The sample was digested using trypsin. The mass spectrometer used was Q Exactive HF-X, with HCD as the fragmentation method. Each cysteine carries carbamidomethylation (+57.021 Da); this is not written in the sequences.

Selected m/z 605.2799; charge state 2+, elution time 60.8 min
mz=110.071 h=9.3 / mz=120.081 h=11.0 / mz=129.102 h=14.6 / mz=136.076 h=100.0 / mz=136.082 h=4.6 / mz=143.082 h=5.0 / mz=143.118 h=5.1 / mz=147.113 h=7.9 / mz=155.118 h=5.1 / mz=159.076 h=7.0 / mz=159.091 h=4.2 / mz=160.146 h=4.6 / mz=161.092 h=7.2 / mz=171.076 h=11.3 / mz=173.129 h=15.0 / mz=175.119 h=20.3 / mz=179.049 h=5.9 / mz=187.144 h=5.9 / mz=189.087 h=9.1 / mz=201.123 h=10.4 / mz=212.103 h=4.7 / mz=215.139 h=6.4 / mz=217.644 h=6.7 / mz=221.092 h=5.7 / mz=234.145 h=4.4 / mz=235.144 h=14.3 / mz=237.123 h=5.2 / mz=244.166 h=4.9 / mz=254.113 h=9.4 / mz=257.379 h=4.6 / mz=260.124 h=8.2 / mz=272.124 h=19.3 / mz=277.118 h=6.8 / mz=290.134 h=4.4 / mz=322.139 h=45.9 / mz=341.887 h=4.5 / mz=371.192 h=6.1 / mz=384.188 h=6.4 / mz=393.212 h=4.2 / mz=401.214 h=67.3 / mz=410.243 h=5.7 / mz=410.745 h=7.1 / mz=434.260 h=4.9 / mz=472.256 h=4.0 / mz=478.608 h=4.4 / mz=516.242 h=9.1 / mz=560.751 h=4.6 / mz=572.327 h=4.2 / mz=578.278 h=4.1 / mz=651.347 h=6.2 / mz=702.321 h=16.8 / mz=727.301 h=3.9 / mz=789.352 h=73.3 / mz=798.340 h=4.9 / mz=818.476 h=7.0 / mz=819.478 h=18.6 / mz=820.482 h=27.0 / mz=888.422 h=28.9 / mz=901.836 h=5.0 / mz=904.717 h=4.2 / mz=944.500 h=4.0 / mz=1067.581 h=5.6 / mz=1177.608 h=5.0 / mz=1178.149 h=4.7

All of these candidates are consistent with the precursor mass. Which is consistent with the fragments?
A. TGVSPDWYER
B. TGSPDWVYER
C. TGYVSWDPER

Best fit: C

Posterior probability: 0.99
What each peak is:
y(1)+ 175.12
y(3)+ 401.21
y(4)+ 516.24
y(5)+ 702.32
y(6)+ 789.35
y(7)+ 888.42
b(2)+ 159.08
b(3)+ 322.14
y(3)-NH3+ 384.19
internal GY 221.09
Y immonium 136.08
W immonium 159.09